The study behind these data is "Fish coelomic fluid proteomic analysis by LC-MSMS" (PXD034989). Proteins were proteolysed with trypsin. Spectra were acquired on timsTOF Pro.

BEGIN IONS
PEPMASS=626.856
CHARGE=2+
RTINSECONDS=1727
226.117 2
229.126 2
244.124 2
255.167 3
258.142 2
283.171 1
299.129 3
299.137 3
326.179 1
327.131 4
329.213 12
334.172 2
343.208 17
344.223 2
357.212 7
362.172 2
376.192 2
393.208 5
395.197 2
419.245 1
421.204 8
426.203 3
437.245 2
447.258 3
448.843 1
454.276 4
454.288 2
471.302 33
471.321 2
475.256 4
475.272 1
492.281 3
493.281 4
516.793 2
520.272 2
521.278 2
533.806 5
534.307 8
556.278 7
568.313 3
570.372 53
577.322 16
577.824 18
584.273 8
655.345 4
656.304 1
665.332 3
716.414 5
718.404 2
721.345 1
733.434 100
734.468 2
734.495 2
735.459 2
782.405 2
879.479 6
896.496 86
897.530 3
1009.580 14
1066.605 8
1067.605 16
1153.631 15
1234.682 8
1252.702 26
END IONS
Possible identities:
- VSGLYYVKPAR (0.99)
Formula: C59H93N15O15
Theoretical neutral mass: 1251.6976 Da
Backbone bonds with an ion: 8 of 10
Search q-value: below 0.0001
Observed mass: 1251.697 Da
Assignments:
- 733.434: y6
- 896.496: y7
- 570.372: y5
- 471.302: y4
- 1252.702: precursor
- 577.824: y10^2+ isotope
- 343.208: y3
- 577.322: y10^2+
- 1153.631: y10
- 1009.580: y8
- 421.204: int. SGLY
- 1066.605: y9
- 357.212: b4
- 879.479: y7-NH3
- 533.806: y9^2+
- 716.414: y6-NH3
- 454.276: y4-NH3
- 327.131: int. YY
- 665.332: b6-H2O
- 492.281: a5
- 299.137: int. YY-CO
- 568.313: y10-H2O^2+
- 426.203: int. YYV
- 258.142: int. SGL
- 334.172: int. GLY
- 782.405: b7
- 226.117: b3-H2O
- 229.126: y2-NH3
- 520.272: b5
- 326.179: y3-NH3